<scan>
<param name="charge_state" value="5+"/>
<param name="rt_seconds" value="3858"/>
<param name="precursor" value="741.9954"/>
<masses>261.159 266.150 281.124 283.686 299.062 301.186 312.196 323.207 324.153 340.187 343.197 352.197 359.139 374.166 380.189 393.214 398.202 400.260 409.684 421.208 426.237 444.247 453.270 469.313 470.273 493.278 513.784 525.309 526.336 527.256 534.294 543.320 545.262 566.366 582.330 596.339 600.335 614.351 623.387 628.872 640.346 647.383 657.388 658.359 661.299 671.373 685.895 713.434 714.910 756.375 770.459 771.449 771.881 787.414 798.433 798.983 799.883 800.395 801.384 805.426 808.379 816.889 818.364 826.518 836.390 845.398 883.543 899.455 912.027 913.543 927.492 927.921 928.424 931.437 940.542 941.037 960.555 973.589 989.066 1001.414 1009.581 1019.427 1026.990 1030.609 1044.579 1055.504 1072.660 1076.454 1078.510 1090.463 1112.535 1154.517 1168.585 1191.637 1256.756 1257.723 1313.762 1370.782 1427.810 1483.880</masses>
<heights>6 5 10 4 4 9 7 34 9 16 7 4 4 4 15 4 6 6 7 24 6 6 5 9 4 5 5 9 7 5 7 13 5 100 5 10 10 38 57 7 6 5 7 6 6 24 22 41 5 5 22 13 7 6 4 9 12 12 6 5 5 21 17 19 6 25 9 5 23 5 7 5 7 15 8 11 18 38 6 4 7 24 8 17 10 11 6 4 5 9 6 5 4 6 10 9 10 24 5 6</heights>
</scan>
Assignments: y_5 at 566.366 | y_6 at 713.434 | b_6 at 614.351 | y_8 at 973.589 | internal PPK at 323.207 | b_15 2+ at 845.398 | internal PPPE at 421.208 | y_13 at 1370.782 | y_17 2+ at 912.027 | y_13 2+ at 685.895 | y_7 at 826.518 | y_18 2+ at 960.555 | internal PEL at 340.187 | b_5 at 543.320 | b_19 2+ at 1055.504 | b_6-H2O at 596.339 | y_12 at 1313.762 | y_4 at 469.313 | internal PPE at 324.153 | b_5-H2O at 525.309 | y_15 2+ at 798.983 | internal PPPEL at 534.294 | y_12 2+ at 657.388 | y_11 2+ at 628.872 | b_3 at 343.197 | b_4 at 444.247 | b_15-H2O 2+ at 836.390 | y_14 at 1483.880 | b_4-H2O at 426.237 | y_9 at 1072.660 | internal FI at 261.159 | internal PELL at 453.270 | b_14-H2O 2+ at 756.375 | internal FPPK at 470.273 | b_8 at 798.433 | internal PTC[+57.0215] at 359.139 | b_21 2+ at 1168.585 | y_5 2+ at 283.686
Best hit: VDKTVAPSTC[+57.0215]SK[+57.0215]PTC[+57.0215]PPPELLGGPSVFIFPPKPK
Certainty: 55%
Could also be: VDKTVAPSTC[+57.0215]SKPTC[+57.0215]PPPE[+57.0215]LLGGPSVFIFPPKPK - 15%; other - 30%
Positional isomers that this scan does not fully resolve.

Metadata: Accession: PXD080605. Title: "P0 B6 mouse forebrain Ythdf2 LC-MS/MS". The origin of the sample is Mus musculus. Sample details: strain: C57BL/6; material: forebrain; time: postnatal day 0; genotype: wild type; treatment: Ythdf2 antibody pull-down; extract: co-immunoprecipitation, in-gel digest. Enzyme used for proteolysis: trypsin. Note that the data were acquired on Q Exactive Plus with HCD fragmentation.